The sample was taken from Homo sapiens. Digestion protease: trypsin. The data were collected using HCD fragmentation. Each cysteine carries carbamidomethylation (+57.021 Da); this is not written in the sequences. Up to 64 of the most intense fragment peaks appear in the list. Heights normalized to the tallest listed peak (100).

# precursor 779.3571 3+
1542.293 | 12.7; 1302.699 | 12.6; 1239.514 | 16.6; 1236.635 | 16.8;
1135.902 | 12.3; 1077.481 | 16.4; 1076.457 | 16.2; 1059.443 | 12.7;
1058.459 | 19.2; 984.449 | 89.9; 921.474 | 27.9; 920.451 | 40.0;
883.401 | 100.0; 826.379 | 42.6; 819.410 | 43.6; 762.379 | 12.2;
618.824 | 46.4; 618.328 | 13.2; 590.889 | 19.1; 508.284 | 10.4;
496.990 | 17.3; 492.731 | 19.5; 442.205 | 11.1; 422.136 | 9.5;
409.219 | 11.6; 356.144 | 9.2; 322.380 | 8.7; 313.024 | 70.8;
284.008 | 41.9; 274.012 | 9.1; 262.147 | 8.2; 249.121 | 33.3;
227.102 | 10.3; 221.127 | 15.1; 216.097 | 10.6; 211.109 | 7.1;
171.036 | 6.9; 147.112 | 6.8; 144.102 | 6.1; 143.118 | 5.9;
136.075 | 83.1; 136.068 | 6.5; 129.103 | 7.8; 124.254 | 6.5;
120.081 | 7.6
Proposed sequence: YGYGLGTGGYSYITGGGGM[Oxidation]VFSR
Reliability: 0.90
Monoisotopic mass: 2335.0579 Da | Error: -3.6 ppm | Explained intensity: 54% | Bonds covered: 8 of 22
Marked peaks: 262.147 y2, 409.219 y3, 508.284 y4, 883.401 y9, 442.205 y9^2, 984.449 y10, 492.731 y10^2, 826.379 b9, 1076.457 b11, 1239.514 b12, 762.379 y8-64, 819.410 y9-64, 920.451 y10-64, 1058.459 b11-18, 216.097 internal GTG, 120.081 imm F, 136.075 imm Y